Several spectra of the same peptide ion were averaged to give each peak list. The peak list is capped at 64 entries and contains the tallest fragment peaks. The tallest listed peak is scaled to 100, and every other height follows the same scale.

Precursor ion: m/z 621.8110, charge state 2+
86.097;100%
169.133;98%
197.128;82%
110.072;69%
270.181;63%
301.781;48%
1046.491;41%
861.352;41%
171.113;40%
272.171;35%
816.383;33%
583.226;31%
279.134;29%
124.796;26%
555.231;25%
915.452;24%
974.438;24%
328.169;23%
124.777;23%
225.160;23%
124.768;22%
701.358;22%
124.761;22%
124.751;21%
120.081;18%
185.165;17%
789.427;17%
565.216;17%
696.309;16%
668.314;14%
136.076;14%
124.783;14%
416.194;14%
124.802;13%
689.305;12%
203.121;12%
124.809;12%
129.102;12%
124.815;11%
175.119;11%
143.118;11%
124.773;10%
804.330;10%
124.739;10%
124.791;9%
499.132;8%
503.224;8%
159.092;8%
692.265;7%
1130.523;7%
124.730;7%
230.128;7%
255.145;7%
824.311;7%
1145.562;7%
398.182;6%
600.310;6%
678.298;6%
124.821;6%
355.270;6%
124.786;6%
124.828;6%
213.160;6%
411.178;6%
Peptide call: PVMVDTAQEPR
Certainty: 99%
Chemical formula: C52H87N15O18S | Theoretical neutral mass: 1241.6074 Da | Matched intensity: 29% | Backbone bonds with an ion: 8 of 10 | Protein's organism: Escherichia coli | Order not fixed by the main ion series: A7-E9
Peaks accounted for: 175.119 y1 | 272.171 y2 | 600.310 y5 | 701.358 y6 | 816.383 y7 | 915.452 y8 | 1046.491 y9 | 1145.562 y10 | 197.128 b2 | 328.169 b3 | 255.145 y2-NH3 | 169.133 a2

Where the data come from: The sample analysed here came from Escherichia coli. Method used for fragmentation: HCD.